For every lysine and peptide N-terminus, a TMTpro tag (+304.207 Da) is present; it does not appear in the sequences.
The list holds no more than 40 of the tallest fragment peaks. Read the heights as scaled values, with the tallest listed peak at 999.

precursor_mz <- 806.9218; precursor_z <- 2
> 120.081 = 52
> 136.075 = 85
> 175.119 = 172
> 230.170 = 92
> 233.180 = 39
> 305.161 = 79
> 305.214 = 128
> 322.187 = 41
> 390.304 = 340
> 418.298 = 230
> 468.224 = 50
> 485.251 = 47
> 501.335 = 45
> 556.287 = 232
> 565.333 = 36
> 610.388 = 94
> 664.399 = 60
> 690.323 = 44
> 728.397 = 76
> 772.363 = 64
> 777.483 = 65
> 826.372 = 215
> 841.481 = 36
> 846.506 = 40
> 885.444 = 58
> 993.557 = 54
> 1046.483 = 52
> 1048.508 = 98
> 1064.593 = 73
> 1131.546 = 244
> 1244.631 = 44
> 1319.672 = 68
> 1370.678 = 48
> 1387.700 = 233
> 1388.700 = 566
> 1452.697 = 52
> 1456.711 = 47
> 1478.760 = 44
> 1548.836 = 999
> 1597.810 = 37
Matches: {"IM(ox)YLSEAYFR": 0.99}
Elemental formula: C69[13C]7H114N14[15N]2O20S | Share of listed intensity explained: 47% | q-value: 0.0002 | Protein's organism: Mus musculus | Observed mass: 1611.829 Da
Ion assignments: 120.08 -> imm F; 136.08 -> imm Y; 175.12 -> y1; 305.16 -> y2-NH3; 305.21 -> cleaved tag; 322.19 -> y2; 390.30 -> a1; 418.30 -> b1; 468.22 -> y3-NH3; 485.25 -> y3; 501.34 -> b2-CH4SO; 556.29 -> y4; 565.33 -> b2; 664.40 -> b3-CH4SO; 728.40 -> b3; 772.36 -> y6; 777.48 -> b4-CH4SO; 841.48 -> b4; 885.44 -> y7; 993.56 -> b6-CH4SO; 1048.51 -> y8; 1064.59 -> b7-CH4SO; 1131.55 -> y9-CH4SO

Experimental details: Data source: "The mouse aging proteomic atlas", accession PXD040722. Species: Mus musculus. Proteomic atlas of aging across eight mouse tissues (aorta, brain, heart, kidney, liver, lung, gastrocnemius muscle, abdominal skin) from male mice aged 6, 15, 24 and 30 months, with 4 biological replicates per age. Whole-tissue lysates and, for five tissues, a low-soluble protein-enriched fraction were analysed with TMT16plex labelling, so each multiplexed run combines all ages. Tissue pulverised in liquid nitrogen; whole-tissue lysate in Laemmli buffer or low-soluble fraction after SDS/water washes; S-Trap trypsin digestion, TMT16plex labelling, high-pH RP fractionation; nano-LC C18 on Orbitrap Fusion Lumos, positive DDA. Digestion of the proteins employed trypsin. Source instrument: Orbitrap Fusion Lumos.